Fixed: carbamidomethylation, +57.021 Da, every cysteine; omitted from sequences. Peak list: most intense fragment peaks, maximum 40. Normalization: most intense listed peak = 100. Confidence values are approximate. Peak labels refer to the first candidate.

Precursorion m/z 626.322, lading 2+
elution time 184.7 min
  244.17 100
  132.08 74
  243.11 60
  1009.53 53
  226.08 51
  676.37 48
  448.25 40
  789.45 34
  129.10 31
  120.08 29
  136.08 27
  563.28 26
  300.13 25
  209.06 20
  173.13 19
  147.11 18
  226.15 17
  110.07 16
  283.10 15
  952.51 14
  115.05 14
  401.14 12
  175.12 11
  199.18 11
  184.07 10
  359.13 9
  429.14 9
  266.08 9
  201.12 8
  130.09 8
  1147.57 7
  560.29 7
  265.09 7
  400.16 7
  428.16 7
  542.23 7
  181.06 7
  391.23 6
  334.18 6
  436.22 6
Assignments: {"imm. F": 120.08, "y1-H2O": 129.10, "y1-NH3": 130.09, "imm. Y": 136.08, "y1": 147.11, "b2-NH3": 226.08, "y2-H2O": 226.15, "b2": 243.11, "y2": 244.17, "b3-NH3": 283.10, "b3": 300.13, "int. GYI": 334.18, "y3": 391.23, "y4": 448.25, "y10-H2O^2+": 560.29, "y5": 563.28, "y6": 676.37, "y7": 789.45, "y8": 952.51, "y9": 1009.53}
Peptide: NQGYILDGFPK (near certain, 99%)
PTMs: none; Chemical formula: C58H86N14O17; Theoretical neutral mass: 1250.6295 Da; Intensity explained: 70%; From protein: Adenylate kinase 7 (AK7, Q96M32); Protein positions: 475-485; Species: Homo sapiens; Precursor neutral mass: 1250.629 Da; Stretches of unproven order: N1-Q2

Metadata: Organism of origin: Homo sapiens. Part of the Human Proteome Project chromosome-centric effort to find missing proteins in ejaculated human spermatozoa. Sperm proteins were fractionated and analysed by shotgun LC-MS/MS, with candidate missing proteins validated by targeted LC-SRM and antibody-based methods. Digested with trypsin. Peptide fragmentation: HCD.